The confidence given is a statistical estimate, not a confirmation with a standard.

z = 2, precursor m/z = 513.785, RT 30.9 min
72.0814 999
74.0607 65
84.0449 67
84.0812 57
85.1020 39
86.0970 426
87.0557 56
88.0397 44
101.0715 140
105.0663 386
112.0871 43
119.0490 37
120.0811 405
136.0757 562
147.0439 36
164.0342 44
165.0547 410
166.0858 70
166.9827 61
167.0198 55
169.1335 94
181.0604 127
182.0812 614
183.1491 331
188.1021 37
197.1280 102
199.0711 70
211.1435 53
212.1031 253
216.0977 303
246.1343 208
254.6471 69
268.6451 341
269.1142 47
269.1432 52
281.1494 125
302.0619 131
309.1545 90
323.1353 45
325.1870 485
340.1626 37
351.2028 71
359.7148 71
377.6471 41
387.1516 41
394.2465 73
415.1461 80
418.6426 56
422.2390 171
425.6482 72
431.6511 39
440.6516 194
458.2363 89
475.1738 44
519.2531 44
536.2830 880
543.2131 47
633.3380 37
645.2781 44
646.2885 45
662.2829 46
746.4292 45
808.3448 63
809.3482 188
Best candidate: PVQPNPIVY (99%)
Modified residues: none
Monoisotopic mass: 1025.5546 Da
Share of listed intensity explained: 56%
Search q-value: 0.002
Protein: NADH dehydrogenase [ubiquinone] 1 beta subcomplex subunit 10 (NDUFB10, O96000)
Species: Homo sapiens
Measured neutral mass: 1025.555 Da
Peak identities: imm(V) at 72.0814, imm(Q-NH3) at 84.0449, imm(L/I) at 86.0970, imm(N) at 87.0557, imm(Q) at 101.0715, imm(Y) at 136.0757, a2 at 169.1335, y1 at 182.0812, int. PI-CO at 183.1491, b2 at 197.1280, int. PI at 211.1435, int. PN at 212.1031, y2 at 281.1494, int. PNP at 309.1545, b3 at 325.1870, int. QPN at 340.1626, a4 at 394.2465, b4 at 422.2390, b5-NH3 at 519.2531, b5 at 536.2830, b6 at 633.3380

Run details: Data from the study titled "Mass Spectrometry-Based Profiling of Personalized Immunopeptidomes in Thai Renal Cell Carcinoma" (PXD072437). Species sampled: Homo sapiens. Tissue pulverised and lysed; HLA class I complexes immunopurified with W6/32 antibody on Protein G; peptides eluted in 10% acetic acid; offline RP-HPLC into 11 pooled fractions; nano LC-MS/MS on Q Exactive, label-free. Sample conditions: material: kidney tumour tissue; clinical group: renal cell carcinoma; extract: HLA class I immunopeptides (W6/32 immunoprecipitation); fraction: 2. Take into account that no protease digestion was applied to these peptides. MS used: Q Exactive HF.